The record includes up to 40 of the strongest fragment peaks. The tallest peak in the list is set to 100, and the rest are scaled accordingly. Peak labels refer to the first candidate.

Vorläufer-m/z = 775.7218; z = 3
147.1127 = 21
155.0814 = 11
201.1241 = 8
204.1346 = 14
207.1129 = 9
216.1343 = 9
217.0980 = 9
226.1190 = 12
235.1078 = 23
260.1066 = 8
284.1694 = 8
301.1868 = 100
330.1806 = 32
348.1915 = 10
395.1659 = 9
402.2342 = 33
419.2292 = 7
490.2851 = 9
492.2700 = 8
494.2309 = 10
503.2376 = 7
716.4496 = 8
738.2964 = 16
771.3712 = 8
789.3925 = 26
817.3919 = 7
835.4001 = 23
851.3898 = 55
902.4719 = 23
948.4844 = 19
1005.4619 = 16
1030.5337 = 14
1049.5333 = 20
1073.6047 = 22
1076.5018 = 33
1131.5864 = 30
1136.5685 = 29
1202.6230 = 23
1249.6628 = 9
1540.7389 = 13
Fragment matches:
y1+	147.1127
y2+	284.1694
y4+	492.2700
y7+	835.4001
y8+	948.4844
y9+	1049.5333
y10+	1136.5685
y11+	1249.6628
b4+	395.1659
b5+	494.2309
b7+	738.2964
b8+	851.3898
b10+	1005.4619
b10++	503.2376
b11+	1076.5018
y7-H2O+	817.3919
int PGA	226.1190
Top candidate: AADHVEDLPGALSTLS[+27.9949]DLHAHK (prob. 85%)
Modified residues: formylation on S16
Formula: C100H157N29O35
Calculated monoisotopic mass: 2324.1397 Da
Precursor error: +1.7 ppm
Bond coverage: 13 of 21
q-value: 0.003
Measured neutral mass: 2324.144 Da
Residues the ladder does not order: A1-H4, E6-D7, P9-G10, S16-L18, H19-A20

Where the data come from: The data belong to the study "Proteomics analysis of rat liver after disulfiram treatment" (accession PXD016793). In terms of species, the sample is from Rattus norvegicus. Sample details: strain: Sprague-Dawley; material: liver; treatment: disulfiram; dose: 100 mg/kg body weight; medium: standard diet; time: 12 weeks. Proteolysis was carried out with trypsin. For these measurements the instrument was Q Exactive and fragmentation was done by HCD.